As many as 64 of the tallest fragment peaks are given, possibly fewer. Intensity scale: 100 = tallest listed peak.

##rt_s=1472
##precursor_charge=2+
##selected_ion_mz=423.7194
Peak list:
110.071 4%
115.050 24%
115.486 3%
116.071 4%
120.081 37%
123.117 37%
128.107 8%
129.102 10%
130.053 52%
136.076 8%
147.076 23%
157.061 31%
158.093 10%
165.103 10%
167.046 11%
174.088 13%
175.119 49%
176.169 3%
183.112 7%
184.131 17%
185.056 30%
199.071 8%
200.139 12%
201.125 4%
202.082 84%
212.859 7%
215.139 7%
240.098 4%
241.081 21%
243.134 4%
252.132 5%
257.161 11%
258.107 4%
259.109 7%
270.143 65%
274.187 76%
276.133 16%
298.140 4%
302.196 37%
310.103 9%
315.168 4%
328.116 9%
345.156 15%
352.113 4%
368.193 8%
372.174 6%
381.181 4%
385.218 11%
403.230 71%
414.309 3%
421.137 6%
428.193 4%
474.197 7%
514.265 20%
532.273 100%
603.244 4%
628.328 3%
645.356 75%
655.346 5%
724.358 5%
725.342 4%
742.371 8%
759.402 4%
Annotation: 175.119 = y1+ +R; 274.187 = y2+ +V; 403.230 = y3+ +E; 532.273 = y4+ +E; 645.356 = y5+ +I; 759.402 = y6+ +N; 202.082 = b2+ +SN; 315.168 = b3+ +I; 158.093 = y1-NH3+; 257.161 = y2-NH3+; 385.218 = y3-H2O+; 514.265 = y4-H2O+; 628.328 = y5-NH3+; 742.371 = y6-NH3+; 185.056 = b2-NH3+; 298.140 = b3-NH3+; 174.088 = a2+; 215.139 = internal IE-CO; 243.134 = internal IE; 372.174 = internal IEE
Match: SNIEEVR [almost certain, 99%]
Monoisotopic mass: 845.4243 Da
Precursor mass error: -0.1 ppm
Bonds covered: 6 of 6
From protein: Glutamine--fructose-6-phosphate aminotransferase [isomerizing] (glmS, Q8XEG2)
Organism: Escherichia coli
Precursor neutral mass: 845.424 Da
Order taken from the database: none

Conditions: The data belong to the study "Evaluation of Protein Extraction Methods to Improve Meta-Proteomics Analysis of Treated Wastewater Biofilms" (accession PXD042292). The sample was digested using trypsin. Spectra were acquired on Q Exactive HF.